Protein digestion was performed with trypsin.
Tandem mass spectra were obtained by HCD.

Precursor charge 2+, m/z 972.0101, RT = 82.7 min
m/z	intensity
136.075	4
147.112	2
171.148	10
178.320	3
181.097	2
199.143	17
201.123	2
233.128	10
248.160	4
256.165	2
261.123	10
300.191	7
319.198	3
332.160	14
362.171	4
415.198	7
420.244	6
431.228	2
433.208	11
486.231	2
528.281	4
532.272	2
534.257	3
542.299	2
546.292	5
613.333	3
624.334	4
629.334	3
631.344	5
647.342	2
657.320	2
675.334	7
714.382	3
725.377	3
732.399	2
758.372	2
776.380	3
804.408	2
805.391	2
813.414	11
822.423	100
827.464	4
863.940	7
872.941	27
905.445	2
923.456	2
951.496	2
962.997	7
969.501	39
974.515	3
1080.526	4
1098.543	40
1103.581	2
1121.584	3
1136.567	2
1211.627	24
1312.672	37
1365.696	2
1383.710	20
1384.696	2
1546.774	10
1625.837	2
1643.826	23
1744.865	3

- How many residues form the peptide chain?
  Its length is 18 residues.

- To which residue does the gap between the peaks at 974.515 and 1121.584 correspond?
  Subtraction gives 147.069, which matches the residue mass of phenylalanine (F) (147.068).

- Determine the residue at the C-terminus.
  Lysine (K)

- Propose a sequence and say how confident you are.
  VVTPYATLEFPTGFTATK
How sure: 99%

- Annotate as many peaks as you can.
  136.075 [immonium Y], 147.112 [y1], 171.148 [a2], 199.143 [b2], 201.123 [int VT], 233.128 [int PY-CO], 248.160 [y2], 261.123 [int PY], 300.191 [b3], 319.198 [y3], 332.160 [int PYA], 362.171 [int TPY], 420.244 [y4], 433.208 [int TPYA], 542.299 [b5-H2O], 546.292 [int PYATL], 613.333 [b6-H2O], 624.334 [y6], 631.344 [b6], 675.334 [int PYATLE], 714.382 [b7-H2O], 725.377 [y7], 813.414 [y15-H2O^2], 827.464 [b8-H2O], 863.940 [y16-H2O^2], 872.941 [y16^2], 951.496 [y9-H2O], 962.997 [parent-H2O^2], 969.501 [y9], 974.515 [b9], 1080.526 [y10-H2O], 1098.543 [y10], 1103.581 [b10-H2O], 1121.584 [b10], 1211.627 [y11], 1312.672 [y12], 1365.696 [y13-H2O], 1383.710 [y13], 1546.774 [y14], 1643.826 [y15], 1744.865 [y16]

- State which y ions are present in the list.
  y1, y2, y3, y4, y6, y7, y9, y10, y11, y12, y13, y14, y15 and y16.